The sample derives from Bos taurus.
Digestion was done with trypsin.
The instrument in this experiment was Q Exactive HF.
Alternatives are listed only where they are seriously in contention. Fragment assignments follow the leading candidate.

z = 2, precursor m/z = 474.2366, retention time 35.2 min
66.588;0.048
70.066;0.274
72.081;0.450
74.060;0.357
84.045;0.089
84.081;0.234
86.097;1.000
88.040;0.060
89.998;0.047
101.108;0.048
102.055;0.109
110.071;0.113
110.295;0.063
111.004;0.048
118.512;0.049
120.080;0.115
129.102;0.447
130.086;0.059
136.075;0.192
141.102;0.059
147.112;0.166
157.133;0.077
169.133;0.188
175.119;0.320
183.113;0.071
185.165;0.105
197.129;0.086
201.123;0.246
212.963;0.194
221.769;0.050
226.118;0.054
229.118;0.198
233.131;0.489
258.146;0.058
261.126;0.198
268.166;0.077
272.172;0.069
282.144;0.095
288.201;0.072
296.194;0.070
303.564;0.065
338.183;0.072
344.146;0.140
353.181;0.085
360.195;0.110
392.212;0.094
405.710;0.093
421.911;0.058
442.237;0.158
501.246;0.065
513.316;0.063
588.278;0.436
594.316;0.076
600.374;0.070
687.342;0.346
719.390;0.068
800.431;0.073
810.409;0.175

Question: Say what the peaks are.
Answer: [(175.119, "y1 +R"), (338.183, "y2 +Y"), (501.246, "y3 +Y"), (588.278, "y4 +S"), (687.342, "y5 +V"), (800.431, "y6 +L"), (261.126, "b2 +M(ox)L"), (360.195, "b3 +V"), (197.129, "b2-CH4SO"), (233.131, "a2"), (442.237, "parent-CH4SO++"), (72.081, "V immonium"), (86.097, "L/I immonium"), (136.075, "Y immonium")]

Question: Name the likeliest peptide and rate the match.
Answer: M(ox)LVSYYR, 99%

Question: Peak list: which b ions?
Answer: b2 and b3.

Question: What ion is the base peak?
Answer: For m/z 86.097, the assignment is L/I immonium: the immonium ion of leucine or isoleucine.

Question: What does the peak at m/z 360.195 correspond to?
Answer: The signal at m/z 360.195 is annotated b3: the first 3 residues (MLV), charge 1+.